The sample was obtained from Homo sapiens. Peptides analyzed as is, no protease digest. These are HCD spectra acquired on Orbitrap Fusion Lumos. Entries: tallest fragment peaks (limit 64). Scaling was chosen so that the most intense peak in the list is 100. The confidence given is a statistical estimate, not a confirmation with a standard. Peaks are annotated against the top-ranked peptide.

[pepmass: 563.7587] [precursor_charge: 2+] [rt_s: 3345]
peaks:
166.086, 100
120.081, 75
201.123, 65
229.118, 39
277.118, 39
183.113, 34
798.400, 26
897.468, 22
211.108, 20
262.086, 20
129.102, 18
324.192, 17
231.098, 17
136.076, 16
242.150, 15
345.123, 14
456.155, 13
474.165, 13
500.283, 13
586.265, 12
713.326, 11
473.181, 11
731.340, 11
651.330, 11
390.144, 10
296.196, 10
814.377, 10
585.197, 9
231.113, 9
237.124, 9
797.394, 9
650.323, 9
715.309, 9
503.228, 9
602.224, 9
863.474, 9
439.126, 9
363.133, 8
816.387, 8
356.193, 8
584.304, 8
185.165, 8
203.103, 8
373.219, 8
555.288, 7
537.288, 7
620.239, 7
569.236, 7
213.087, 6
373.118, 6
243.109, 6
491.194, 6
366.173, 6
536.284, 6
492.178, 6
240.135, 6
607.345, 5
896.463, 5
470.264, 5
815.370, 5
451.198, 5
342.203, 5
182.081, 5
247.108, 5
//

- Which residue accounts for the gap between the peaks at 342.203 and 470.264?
  A gap of 128.061 fits glutamine (Q), residue mass 128.059.

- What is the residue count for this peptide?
  9 amino acid residues.

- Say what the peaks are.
  y_1 166.086 | b_2 229.118 | b_3 342.203 | b_4 470.264 | b_5 584.304 | b_6 731.340 | y_2-H2O 277.118 | b_2-H2O 211.108 | b_3-H2O 324.192 | b_6-H2O 713.326 | b_7-H2O 814.377 | a_2 201.123 | TE-CO internal 203.103 | TE-H2O internal 213.087 | TE internal 231.098 | IQ internal 242.150 | QN internal 243.109 | NM[Oxidation] internal 262.086 | NM[Oxidation]T-H2O internal 345.123 | IQN internal 356.193 | NM[Oxidation]T internal 363.133 | QNM[Oxidation] internal 390.144 | QNM[Oxidation]T internal 491.194 | NM[Oxidation]TE internal 492.178 | IQNM[Oxidation] internal 503.228 | imm F 120.081

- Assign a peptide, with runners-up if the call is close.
  EVIQNM[Oxidation]TEF
Confidence: confident

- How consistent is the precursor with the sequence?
  Calculated m/z: 563.7579; error: +1.4 ppm.